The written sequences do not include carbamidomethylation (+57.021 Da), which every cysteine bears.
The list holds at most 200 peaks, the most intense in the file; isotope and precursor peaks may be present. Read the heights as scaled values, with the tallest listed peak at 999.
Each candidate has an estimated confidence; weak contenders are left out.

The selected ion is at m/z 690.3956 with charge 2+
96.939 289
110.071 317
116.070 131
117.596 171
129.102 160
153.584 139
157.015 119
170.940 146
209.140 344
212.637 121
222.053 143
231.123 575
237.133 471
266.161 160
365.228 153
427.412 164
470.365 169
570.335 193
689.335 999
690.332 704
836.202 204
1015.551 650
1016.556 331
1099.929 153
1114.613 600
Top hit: KHVGFLQPLQGR (90%)
Precursor error: -4.9 ppm
Matched intensity: 24%
Backbone bonds with an ion: 3 of 11
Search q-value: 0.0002
Species: Nitrospira moscoviensis
Measured neutral mass: 1378.777 Da
Annotation: y9 at 1015.55, y9 M+1 at 1016.56, H immonium at 110.07, y5 at 570.34, b2 at 266.16, b3 at 365.23

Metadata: organism=Nitrospira moscoviensis. Recorded for this sample: run type: fraction series; strain: M-1; genome: NZ_CP011801.1; material: cells; medium: NOB mineral salts medium with nitrite; setting: membrane bioreactor, steady state; extract: soluble protein fraction, high pH reversed-phase fractionated; fraction: high pH fraction 7. Protein digestion was performed with trypsin. The mass spectrometer was Q Exactive.